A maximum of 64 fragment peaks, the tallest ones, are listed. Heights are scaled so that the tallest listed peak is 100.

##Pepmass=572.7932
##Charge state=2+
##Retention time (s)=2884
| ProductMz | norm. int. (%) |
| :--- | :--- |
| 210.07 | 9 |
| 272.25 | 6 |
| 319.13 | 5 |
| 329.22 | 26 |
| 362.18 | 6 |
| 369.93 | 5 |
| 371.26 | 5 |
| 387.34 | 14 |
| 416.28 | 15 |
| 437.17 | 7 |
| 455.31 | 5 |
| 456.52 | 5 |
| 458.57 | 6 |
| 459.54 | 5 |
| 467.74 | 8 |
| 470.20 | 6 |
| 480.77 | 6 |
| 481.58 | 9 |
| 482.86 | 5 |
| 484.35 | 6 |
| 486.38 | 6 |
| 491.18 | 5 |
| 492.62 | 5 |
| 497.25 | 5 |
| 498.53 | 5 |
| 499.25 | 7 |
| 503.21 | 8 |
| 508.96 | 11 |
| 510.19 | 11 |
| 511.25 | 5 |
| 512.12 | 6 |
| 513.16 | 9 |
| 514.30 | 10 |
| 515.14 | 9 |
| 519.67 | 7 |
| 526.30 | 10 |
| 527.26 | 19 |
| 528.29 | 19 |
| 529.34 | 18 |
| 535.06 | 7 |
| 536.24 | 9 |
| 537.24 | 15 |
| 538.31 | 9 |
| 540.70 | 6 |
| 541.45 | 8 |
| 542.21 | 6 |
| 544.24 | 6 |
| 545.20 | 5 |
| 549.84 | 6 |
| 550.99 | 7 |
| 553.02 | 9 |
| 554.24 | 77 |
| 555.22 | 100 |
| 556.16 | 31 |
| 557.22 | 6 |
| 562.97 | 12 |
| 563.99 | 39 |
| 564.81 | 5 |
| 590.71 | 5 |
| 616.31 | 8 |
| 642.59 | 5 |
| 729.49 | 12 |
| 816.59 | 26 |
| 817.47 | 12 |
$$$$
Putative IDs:
1. [+27.9949]-GC[+57.0215]GTVLLSGPR: 70%
2. GC[+57.0215]GT[+27.9949]VLLSGPR: 15%
The site of the modification is ambiguous.
Protein match: Large ribosomal subunit protein eL18 (RPL18, Q07020); Protein positions: 133-143; Measured neutral mass: 1143.572 Da
Peak assignments for the leading candidate: prec-H2O²⁺ 563.99, y3 329.22, b8 816.59, y5 529.34, y4 416.28, b8 isotope 817.47, b7 729.49, b6 616.31, b5 503.21, y2 272.25, y7²⁺ 371.26

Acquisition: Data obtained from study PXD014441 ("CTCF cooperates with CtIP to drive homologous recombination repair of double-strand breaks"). Taxonomy: Homo sapiens. The study asks how CTCF promotes homologous recombination repair of DNA double-strand breaks through DNA end resection. SFB-tagged CTCF was tandem affinity-purified from 293T cells with or without gamma-irradiation, and the co-purified interactome was identified by LC-MS/MS. Transient SFB-CTCF in 293T cells, ±γ-irradiation; streptavidin then S-protein tandem affinity purification, SDS-PAGE, in-gel trypsin digestion; EASY-nLC 1200 nanoLC with PepMap C18 trap and column, Orbitrap Fusion Lumos. Conditions of this sample: strain: HEK293T; material: cells; genotype: transient expression of SFB-tagged CTCF; treatment: untreated; dose: 0 Gy; extract: SFB tandem affinity pull-down (streptavidin, S-protein), in-gel trypsin digest. Peptides were produced with trypsin as the protease. Instrument used: Orbitrap Fusion Lumos. Fragmentation used: CID. Low-resolution MS/MS; allow 0.5 m/z on fragment masses.